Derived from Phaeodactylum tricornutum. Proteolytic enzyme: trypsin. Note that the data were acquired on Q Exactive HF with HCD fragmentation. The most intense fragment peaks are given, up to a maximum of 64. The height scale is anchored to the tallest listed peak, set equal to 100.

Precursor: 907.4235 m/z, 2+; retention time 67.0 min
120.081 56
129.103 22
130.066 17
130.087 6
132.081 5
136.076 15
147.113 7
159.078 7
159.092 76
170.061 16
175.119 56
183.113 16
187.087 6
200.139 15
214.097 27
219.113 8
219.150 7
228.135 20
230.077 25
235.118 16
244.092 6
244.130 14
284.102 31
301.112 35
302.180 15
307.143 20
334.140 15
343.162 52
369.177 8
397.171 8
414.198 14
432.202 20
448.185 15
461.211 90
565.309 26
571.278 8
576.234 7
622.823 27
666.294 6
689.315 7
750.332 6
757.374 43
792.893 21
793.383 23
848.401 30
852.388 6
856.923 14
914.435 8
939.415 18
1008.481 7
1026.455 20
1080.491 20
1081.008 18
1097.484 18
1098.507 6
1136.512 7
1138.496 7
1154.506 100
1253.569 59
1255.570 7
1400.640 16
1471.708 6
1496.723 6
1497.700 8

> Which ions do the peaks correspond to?
mz,ion
120.081,immonium F
136.076,immonium Y
159.078,internal AS
175.119,y1
200.139,a2
219.113,internal AF
228.135,b2
230.077,internal ND
301.112,internal NDA
334.140,internal DAF
343.162,b3
397.171,b4-NH3
414.198,b4
448.185,internal NDAF
461.211,y4
576.234,y5
689.315,y6
852.388,y7
939.415,y8
1026.455,y9
1097.484,y10
1136.512,y11-H2O
1154.506,y11
1253.569,y12
1400.640,y13

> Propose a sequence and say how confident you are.
LNDAFVGASSYLDGNDR (prob. 99%)

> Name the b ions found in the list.
b2, b3 and b4.

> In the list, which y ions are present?
y1, y4, y5, y6, y7, y8, y9, y10, y11, y12 and y13.